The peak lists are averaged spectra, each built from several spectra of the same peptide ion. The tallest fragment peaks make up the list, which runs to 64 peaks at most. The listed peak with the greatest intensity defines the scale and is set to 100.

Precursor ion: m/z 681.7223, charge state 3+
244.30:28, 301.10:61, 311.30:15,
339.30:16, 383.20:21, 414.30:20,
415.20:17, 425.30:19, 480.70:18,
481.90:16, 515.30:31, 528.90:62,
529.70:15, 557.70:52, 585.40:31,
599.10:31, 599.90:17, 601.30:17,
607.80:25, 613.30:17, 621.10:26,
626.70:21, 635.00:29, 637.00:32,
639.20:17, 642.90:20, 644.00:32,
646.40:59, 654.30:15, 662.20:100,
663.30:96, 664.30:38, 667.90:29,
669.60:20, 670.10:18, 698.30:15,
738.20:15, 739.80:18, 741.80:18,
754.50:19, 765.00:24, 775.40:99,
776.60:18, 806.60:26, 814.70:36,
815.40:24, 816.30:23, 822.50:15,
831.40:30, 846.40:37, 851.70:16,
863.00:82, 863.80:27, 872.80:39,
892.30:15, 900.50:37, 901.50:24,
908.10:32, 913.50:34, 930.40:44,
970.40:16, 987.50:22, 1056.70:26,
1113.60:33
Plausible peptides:
1. LDIDNLFVGPLAIFTLGPK (high)
Modified residues: none | Formula: C98H155N21O26 | Calculated mass: 2042.1452 Da | Explained intensity: 49% | Protein match: Large ribosomal subunit protein uL10m (mrp11, Q09724) | Position in protein: 112-130 | Species: Schizosaccharomyces pombe
Fragment ions: 301.10 [y3+]; 414.30 [y4+]; 480.70 [y9++]; 515.30 [y5+]; 528.90 [y10++]; 557.70 [y11++]; 599.10 [b11++]; 635.00 [b12++]; 662.20 [y6+]; 765.00 [b14++]; 775.40 [y7+]; 776.60 [y7+ M+1]; 806.60 [b15-H2O++]; 815.40 [b15++]; 831.40 [b7+]; 846.40 [y8+]; 851.70 [y16++]; 863.00 [b16-H2O++]; 900.50 [b17++]; 908.10 [y17++]; 930.40 [b8+]; 987.50 [b9+]; 1056.70 [y10+]; 1113.60 [y11+]

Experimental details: The sample is from Schizosaccharomyces pombe. Ion dissociation was performed by CID. Expect fragment mass errors of up to 0.5 m/z.